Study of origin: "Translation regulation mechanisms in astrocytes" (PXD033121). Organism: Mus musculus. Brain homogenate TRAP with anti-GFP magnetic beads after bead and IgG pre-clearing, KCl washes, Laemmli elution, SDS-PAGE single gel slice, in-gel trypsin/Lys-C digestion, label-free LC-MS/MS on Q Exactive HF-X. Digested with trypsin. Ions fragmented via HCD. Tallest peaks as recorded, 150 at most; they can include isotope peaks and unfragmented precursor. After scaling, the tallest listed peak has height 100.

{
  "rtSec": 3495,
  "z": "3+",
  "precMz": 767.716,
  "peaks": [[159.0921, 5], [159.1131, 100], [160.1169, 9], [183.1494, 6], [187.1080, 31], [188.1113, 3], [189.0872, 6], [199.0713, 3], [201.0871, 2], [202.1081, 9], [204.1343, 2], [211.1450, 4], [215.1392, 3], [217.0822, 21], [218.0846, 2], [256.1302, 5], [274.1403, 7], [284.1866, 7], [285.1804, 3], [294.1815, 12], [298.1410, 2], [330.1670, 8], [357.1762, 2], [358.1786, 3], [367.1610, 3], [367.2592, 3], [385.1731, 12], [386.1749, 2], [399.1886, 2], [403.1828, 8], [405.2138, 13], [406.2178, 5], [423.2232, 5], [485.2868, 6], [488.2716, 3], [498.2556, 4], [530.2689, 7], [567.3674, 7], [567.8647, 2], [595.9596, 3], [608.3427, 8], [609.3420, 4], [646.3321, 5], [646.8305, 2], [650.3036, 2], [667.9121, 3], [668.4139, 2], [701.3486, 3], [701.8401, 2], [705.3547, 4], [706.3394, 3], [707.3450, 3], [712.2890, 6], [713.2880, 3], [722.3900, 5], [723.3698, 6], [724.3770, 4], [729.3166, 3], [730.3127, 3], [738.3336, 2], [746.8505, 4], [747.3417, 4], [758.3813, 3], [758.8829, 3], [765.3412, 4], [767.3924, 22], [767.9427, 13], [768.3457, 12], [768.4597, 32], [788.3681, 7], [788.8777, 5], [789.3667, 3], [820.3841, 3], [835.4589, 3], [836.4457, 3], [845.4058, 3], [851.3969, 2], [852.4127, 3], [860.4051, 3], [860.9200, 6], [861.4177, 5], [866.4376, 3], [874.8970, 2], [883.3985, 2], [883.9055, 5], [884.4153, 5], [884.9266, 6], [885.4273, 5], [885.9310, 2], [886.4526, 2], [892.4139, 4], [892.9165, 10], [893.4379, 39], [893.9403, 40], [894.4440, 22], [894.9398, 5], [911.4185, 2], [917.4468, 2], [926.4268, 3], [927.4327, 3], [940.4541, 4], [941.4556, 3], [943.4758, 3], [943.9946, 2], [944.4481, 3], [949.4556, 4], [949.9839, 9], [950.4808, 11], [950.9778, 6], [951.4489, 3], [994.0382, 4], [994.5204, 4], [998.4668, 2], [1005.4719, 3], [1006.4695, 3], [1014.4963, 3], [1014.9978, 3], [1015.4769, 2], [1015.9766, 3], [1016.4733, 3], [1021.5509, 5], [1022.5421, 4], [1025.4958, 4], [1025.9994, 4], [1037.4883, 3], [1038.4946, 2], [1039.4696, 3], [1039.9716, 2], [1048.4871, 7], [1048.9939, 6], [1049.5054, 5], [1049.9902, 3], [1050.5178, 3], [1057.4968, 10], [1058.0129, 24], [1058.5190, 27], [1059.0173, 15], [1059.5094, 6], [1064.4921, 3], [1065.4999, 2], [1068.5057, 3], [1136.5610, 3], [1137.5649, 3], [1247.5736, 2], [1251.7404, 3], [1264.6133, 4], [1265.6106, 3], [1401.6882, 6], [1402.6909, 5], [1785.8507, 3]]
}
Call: unknown
Measured neutral mass: 2300.126 Da